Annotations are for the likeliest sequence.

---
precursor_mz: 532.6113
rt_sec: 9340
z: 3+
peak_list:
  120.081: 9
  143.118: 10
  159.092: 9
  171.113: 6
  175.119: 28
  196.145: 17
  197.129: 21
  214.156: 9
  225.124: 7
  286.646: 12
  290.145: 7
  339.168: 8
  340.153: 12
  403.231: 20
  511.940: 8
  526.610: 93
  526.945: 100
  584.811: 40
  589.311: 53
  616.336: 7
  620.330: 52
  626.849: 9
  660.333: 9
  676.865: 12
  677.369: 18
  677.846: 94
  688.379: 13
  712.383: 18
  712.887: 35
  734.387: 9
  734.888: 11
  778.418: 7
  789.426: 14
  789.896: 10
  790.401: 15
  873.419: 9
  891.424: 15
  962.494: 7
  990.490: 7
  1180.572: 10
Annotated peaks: no ion series assigned
Best match: unassigned
Observed mass: 1594.812 Da

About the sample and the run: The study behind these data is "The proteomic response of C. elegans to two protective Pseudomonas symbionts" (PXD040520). Material from Caenorhabditis elegans was analysed. Conditions of this sample: material: whole body; genotype: wild type; treatment: Escherichia coli OP50 (control); time: 12 h post L4 (young adult); medium: peptone-free medium plates. Digestion: trypsin. The spectra come from Orbitrap Fusion Lumos, and fragmentation was by HCD.